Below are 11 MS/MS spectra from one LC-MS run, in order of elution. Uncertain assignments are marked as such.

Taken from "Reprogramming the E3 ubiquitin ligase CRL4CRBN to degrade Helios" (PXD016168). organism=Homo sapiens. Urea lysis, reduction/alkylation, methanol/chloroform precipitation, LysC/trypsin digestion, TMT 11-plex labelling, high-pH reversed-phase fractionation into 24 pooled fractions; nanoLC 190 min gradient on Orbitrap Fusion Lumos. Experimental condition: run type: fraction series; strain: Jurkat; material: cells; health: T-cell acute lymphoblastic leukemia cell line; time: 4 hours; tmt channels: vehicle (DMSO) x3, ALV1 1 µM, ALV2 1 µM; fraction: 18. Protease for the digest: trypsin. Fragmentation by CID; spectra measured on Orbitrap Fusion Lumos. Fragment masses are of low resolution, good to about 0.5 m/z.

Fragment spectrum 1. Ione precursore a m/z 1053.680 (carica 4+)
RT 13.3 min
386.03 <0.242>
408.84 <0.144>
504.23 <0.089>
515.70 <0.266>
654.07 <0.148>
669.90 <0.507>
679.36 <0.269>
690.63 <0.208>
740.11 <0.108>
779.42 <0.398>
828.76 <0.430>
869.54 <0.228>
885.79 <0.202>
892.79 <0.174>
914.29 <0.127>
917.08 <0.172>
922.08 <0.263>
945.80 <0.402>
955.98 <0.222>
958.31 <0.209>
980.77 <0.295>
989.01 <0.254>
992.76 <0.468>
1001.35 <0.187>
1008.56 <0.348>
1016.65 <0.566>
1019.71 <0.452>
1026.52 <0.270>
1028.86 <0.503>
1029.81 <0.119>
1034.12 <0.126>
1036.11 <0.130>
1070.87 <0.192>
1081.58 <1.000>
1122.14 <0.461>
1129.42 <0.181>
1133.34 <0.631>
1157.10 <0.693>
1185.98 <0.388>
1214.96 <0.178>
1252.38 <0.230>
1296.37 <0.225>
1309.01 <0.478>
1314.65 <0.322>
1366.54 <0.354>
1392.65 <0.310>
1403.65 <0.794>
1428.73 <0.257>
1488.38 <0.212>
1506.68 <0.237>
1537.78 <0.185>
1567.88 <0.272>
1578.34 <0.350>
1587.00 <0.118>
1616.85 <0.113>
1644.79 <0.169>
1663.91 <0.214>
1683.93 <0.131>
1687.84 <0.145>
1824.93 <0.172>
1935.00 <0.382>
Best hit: unidentified

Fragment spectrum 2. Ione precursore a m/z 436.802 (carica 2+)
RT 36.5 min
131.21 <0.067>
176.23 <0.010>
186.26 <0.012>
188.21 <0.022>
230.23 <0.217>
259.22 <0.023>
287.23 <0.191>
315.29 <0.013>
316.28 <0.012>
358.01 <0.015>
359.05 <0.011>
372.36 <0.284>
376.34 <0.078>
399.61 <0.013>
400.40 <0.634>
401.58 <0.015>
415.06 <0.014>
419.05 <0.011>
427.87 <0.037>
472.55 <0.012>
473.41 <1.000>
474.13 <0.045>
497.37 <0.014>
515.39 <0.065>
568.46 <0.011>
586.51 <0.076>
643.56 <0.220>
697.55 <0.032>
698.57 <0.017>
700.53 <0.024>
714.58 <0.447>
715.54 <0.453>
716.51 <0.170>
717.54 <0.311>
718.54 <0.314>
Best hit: unidentified

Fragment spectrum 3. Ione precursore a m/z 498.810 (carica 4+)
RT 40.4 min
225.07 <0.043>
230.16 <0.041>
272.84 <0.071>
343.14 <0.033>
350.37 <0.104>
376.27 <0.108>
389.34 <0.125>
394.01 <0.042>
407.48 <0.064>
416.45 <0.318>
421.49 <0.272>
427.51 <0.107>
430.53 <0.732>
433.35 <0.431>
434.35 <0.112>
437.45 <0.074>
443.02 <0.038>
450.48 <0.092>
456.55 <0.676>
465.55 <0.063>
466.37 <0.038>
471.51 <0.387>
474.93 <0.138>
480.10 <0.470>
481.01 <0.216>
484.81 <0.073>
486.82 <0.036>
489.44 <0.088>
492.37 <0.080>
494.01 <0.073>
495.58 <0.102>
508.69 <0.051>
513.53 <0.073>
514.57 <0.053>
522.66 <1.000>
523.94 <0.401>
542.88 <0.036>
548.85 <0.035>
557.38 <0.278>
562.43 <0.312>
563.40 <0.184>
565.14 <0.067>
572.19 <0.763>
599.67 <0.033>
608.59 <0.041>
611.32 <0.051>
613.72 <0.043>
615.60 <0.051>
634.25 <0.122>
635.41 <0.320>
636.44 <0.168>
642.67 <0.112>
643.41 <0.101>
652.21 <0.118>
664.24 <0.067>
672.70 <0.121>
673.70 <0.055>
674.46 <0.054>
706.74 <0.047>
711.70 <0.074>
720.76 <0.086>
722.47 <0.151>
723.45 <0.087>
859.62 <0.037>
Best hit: none found

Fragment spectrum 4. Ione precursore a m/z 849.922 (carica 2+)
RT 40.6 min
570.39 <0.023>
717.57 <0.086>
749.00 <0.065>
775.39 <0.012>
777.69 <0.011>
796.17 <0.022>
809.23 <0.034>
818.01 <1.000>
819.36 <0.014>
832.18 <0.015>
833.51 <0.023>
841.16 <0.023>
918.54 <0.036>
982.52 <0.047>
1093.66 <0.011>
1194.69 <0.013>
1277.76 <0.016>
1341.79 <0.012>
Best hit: (tmt)-QM(ox)TC(cam)TDINTLTR [probable]
PTMs: a TMT 6/10/11-plex tag on the N-terminus, oxidation on M2 and carbamidomethylation on C4 | Monoisotopic mass: 1697.8279 Da | Bond coverage: 3 of 11 | Source protein: Outer dense fiber protein 2 (ODF2, Q5BJF6) | Residues whose order the peaks leave open: Q1-M2, C4-D6, I7-R12
Fragment assignments:
717.57 y6
982.52 b6
841.16 prec-H2O(2+)
1194.69 y10
1093.66 y9

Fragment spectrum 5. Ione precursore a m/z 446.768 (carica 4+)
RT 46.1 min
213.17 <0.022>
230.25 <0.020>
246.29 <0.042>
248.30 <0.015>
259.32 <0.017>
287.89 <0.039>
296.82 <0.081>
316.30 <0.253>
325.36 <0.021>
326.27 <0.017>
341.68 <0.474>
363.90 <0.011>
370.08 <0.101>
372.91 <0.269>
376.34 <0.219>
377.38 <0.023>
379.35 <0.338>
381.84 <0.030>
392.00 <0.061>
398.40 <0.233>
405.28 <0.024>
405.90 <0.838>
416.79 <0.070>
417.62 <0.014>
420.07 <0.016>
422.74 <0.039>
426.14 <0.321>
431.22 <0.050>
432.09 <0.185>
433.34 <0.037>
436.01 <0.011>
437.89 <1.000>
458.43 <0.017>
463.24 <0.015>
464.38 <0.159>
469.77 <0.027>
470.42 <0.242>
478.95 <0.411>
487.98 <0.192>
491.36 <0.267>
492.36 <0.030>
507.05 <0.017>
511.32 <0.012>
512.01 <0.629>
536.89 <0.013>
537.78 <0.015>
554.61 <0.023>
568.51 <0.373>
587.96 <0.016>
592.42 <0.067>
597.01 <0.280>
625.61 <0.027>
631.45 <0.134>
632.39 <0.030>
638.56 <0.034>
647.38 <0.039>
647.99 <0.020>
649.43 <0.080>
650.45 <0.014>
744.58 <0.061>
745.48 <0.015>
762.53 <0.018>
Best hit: none found

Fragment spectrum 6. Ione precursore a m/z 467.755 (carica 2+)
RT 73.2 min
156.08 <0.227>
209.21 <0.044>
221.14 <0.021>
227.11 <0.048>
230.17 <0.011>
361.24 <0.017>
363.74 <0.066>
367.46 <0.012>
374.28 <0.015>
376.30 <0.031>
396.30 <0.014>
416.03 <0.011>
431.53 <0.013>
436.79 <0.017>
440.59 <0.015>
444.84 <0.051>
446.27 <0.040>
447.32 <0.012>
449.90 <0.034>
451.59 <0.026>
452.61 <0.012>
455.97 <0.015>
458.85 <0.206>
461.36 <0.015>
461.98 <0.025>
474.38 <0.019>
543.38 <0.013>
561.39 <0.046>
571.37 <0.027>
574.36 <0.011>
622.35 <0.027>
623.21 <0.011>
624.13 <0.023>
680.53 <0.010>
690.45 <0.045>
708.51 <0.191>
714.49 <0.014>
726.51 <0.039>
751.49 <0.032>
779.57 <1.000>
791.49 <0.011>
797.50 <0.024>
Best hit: (ac)-M(ox)ALVTVSR [uncertain]
Fragment assignments:
458.85 prec-H2O(2+)
561.39 y5

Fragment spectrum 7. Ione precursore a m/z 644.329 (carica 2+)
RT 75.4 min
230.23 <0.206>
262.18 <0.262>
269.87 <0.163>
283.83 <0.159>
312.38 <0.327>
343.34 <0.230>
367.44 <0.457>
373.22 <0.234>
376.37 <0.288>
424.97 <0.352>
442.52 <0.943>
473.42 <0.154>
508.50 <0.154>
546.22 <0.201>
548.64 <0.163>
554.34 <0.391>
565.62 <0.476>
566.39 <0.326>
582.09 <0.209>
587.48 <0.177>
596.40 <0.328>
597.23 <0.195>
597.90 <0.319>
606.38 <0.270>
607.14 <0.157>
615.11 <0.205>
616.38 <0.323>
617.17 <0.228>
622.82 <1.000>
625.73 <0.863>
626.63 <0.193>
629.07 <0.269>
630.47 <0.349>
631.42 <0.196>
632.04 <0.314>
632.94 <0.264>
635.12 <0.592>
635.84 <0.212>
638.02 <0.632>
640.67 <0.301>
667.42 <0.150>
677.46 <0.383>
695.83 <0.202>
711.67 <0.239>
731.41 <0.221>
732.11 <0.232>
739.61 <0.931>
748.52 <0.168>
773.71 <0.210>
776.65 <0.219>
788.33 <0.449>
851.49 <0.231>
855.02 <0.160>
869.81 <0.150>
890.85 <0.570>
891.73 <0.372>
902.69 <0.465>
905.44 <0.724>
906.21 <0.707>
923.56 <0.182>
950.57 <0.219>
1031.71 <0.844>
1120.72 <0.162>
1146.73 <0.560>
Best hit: not identified

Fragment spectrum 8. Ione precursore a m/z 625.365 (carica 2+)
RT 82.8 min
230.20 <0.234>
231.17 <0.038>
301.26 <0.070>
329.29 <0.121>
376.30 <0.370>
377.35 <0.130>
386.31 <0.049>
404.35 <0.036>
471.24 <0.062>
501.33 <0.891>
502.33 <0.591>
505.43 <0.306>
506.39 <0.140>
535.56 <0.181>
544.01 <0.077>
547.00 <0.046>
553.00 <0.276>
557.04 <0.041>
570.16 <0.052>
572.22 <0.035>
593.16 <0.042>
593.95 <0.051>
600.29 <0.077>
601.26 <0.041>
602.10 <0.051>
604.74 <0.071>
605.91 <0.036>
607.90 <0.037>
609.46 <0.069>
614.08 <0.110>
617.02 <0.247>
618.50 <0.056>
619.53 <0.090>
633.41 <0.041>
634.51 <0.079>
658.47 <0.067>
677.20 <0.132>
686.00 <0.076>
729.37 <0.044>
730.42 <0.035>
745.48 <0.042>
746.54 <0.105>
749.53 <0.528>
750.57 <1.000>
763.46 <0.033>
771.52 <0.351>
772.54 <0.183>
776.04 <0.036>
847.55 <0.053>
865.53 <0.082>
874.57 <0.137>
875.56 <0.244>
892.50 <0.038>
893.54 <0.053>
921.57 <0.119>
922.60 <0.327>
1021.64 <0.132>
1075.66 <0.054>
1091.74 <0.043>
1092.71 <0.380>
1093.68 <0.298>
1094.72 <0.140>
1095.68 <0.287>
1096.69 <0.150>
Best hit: (tmt)-VGDMLEK(tmt) [secure]
PTMs: a TMT 6/10/11-plex tag on the N-terminus and a TMT 6/10/11-plex tag on K7 | Monoisotopic mass: 1248.7154 Da | Bond coverage: 6 of 6 | Source protein: PCI domain-containing protein 2 (PCID2, Q5JVF3) | Residues whose order the peaks leave open: none
Fragment assignments:
501.33 b3
749.53 y4
376.30 y1
505.43 y2
506.39 y2 isotope
874.57 b6
377.35 y1 isotope
329.29 b1
921.57 y6
301.26 a1
618.50 y3
847.55 y5-NH3
386.31 b2
745.48 b5

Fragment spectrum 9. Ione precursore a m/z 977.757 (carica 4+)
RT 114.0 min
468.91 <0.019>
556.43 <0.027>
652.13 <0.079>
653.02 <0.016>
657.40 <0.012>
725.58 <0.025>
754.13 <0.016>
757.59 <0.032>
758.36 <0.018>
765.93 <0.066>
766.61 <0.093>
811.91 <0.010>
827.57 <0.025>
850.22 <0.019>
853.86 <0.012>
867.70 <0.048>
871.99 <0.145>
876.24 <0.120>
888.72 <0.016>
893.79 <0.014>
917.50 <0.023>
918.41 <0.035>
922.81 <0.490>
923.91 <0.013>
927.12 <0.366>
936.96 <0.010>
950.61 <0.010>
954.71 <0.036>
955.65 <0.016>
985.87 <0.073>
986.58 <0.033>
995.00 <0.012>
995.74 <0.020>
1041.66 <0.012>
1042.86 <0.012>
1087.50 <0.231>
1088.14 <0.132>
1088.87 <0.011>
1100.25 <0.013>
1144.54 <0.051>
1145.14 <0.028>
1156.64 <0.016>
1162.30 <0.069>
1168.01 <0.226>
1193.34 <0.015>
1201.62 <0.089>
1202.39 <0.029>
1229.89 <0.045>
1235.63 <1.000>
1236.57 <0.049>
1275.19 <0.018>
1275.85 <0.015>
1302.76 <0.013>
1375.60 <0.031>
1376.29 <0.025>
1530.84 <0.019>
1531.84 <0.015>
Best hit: no confident match

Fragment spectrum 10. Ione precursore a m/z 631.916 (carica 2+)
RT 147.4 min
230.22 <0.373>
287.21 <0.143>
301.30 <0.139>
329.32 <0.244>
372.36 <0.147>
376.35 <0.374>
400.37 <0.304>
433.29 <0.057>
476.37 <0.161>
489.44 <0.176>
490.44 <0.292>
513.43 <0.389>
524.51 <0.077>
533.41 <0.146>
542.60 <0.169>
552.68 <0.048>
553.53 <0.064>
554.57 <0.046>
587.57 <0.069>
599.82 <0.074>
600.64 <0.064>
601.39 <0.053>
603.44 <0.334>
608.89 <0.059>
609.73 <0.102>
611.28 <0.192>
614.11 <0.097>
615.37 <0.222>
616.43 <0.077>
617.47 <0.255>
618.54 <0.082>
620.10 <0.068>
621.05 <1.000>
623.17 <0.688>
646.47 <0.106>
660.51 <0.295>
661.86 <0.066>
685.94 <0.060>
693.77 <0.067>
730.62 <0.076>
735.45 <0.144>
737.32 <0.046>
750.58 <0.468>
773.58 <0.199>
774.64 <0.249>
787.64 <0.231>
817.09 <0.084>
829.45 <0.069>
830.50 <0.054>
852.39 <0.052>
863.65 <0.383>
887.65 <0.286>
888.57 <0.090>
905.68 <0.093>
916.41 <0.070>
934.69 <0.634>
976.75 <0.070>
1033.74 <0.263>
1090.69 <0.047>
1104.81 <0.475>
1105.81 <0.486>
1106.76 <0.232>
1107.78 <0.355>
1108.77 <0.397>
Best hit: (tmt)-GILFLNK(tmt) [favoured] / (tmt)-GLLFINK(tmt) [outside chance]
The sequence fits with Ile and with Leu.
Fragment assignments for the first candidate:
623.17 prec-H2O(2+)
750.58 y4
513.43 b3
863.65 y5
376.35 y1
603.44 y3
400.37 b2
660.51 b4
490.44 y2
887.65 b6
773.58 b5
372.36 a2
287.21 b1
888.57 b6 isotope
976.75 y6

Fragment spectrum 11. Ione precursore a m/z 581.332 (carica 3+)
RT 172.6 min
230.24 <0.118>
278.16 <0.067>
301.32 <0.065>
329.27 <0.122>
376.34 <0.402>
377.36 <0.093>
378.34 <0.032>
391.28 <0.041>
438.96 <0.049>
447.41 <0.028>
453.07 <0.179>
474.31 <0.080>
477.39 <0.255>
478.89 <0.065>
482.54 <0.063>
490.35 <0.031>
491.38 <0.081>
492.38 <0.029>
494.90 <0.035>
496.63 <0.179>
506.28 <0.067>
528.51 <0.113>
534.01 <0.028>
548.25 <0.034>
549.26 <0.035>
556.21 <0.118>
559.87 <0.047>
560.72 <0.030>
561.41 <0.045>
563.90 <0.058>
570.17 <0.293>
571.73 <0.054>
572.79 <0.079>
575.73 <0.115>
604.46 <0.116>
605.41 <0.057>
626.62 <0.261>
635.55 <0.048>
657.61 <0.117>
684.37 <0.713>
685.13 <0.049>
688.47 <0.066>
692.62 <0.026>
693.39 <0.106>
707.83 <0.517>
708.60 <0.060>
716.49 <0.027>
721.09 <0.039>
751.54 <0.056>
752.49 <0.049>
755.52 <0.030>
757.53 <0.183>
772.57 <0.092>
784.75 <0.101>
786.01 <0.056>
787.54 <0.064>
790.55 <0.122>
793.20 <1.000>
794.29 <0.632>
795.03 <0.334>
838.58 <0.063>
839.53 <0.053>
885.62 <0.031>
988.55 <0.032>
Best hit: unidentified